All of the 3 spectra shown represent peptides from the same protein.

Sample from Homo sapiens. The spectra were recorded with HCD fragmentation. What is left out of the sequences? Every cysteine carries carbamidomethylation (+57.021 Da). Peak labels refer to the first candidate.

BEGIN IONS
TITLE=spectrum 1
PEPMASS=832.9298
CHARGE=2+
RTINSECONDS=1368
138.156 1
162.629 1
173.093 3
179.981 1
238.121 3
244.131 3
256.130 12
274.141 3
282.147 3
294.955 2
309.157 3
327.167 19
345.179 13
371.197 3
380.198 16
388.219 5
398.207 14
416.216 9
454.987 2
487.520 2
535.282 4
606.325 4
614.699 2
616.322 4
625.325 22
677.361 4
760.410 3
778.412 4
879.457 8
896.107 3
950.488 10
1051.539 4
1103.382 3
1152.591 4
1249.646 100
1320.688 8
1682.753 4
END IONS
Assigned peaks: 535.282 = y(5); 606.325 = y(6) +A; 677.361 = y(7) +A; 778.412 = y(8) +T; 879.457 = y(9) +T; 950.488 = y(10) +A; 1051.539 = y(11) +T; 1152.591 = y(12) +T; 1249.646 = y(13) +P; 625.325 = y(13)²⁺; 1320.688 = y(14) +A; 173.093 = b(2) +AT; 274.141 = b(3) +T; 345.179 = b(4) +A; 416.216 = b(5) +A; 616.322 = y(13)-H2O²⁺; 256.130 = b(3)-H2O; 327.167 = b(4)-H2O; 398.207 = b(5)-H2O; 388.219 = a(5); 244.131 = int TAA; 371.197 = int APTT
What it could be:
  ATTAAPTTATTAASTTAR [confident]

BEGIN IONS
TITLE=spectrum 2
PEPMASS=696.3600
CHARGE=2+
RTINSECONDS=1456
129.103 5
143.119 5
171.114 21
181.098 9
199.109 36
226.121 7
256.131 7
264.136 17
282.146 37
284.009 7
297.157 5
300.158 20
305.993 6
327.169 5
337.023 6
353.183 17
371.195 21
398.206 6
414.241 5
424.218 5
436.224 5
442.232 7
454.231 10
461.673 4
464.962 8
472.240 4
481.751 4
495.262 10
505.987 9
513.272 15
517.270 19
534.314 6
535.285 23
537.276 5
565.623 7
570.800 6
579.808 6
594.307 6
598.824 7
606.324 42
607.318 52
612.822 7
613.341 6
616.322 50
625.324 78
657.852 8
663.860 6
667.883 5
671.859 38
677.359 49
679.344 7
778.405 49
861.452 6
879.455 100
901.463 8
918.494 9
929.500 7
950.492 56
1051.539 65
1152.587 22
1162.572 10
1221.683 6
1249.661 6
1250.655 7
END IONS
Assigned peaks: 535.285 = y(5); 606.324 = y(6) +A; 677.359 = y(7) +A; 778.405 = y(8) +T; 879.455 = y(9) +T; 950.492 = y(10) +A; 1051.539 = y(11) +T; 1152.587 = y(12) +T; 625.324 = y(13)²⁺ +P; 442.232 = b(5); 513.272 = b(6) +A; 517.270 = y(5)-H2O; 861.452 = y(9)-H2O; 616.322 = y(13)-H2O²⁺; 424.218 = b(5)-H2O; 495.262 = b(6)-H2O; 171.114 = int PT-CO; 181.098 = int PT-H2O; 199.109 = int PT; 282.146 = int PTT-H2O; 300.158 = int PTT; 371.195 = int APTT; 472.240 = int PTTAT
What it could be:
  AAPTTATTAASTTAR [confident]

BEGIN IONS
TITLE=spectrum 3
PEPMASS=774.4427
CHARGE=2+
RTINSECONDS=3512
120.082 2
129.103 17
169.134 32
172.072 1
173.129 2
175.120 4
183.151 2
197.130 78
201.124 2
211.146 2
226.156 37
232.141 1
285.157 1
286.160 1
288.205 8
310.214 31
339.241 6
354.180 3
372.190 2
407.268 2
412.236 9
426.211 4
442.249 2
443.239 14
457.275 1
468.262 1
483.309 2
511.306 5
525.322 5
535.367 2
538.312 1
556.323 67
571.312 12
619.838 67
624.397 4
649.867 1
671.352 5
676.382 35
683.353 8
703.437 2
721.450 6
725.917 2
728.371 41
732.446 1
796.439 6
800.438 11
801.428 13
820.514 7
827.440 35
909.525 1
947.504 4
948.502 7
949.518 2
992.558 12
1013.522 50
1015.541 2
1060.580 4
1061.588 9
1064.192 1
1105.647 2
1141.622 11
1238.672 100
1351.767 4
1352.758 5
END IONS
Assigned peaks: 175.120 = y(1) +R; 232.141 = y(2) +G; 443.239 = y(4) +PN; 556.323 = y(5) +L; 671.352 = y(6) +D; 728.371 = y(7) +G; 827.440 = y(8) +V; 1013.522 = y(9) +W; 1141.622 = y(10) +K; 571.312 = y(10)²⁺; 1238.672 = y(11) +P; 619.838 = y(11)²⁺; 1351.767 = y(12) +L; 676.382 = y(12)²⁺; 725.917 = y(13)²⁺ +V; 197.130 = b(2) +PV; 310.214 = b(3) +L; 407.268 = b(4) +P; 535.367 = b(5) +K; 721.450 = b(6) +W; 820.514 = b(7) +V; 992.558 = b(9) +GD; 1105.647 = b(10) +L; 426.211 = y(4)-NH3; 703.437 = b(6)-H2O; 649.867 = b(12)-H2O²⁺; 169.134 = a(2); 172.072 = int NG; 183.151 = int LP-CO; 211.146 = int LP; 226.156 = int PK; 339.241 = int LPK; 412.236 = int PKW; 511.306 = int PKWV; 525.322 = int LPKW; 683.353 = int PKWVGD
What it could be:
  PVLPKWVGDLPNGR [confident]

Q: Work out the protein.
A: Mucin-like protein 1 (MUCL1, Q96DR8).

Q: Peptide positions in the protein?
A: ATTAAPTTATTAASTTAR (53-70), AAPTTATTAASTTAR (56-70), PVLPKWVGDLPNGR (74-87).

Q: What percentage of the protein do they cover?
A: 32 of 90 residues; coverage 36%.